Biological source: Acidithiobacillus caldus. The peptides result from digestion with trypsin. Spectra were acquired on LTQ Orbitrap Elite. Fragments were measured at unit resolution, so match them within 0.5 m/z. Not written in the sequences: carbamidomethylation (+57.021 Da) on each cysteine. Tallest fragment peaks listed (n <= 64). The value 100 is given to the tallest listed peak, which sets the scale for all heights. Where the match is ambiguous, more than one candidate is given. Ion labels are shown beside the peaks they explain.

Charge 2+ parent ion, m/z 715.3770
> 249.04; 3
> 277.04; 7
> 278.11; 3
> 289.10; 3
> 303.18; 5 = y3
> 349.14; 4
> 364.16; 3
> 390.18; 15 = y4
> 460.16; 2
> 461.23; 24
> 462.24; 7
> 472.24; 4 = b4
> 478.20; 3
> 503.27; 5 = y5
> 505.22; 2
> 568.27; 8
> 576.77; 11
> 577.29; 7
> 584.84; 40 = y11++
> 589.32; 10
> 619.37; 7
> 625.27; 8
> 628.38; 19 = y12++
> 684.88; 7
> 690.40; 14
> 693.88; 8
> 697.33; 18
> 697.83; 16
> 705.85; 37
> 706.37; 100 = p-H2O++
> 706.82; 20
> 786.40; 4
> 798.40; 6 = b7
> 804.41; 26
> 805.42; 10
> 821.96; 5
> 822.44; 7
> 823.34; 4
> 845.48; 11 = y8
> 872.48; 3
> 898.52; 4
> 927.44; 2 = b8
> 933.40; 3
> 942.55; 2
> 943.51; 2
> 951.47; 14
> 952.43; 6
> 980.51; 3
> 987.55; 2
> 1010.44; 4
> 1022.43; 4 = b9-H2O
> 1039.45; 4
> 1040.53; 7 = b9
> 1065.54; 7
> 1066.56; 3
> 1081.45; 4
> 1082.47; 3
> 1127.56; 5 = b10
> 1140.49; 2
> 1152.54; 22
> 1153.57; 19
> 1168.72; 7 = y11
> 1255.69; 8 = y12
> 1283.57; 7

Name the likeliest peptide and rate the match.
[+43.0058]-MSPLLNVELSGAR, high

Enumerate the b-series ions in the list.
b4, b7, b8, b9 and b10.

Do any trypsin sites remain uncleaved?
No missed cleavages.

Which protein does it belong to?
Porin (BAE27_08655, A0A1E7YM41), residues 237 to 249.

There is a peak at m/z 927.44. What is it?
The peak at m/z 927.44 is assigned to b8, which represents the first 8 residues (MSPLLNVE), charge 1+.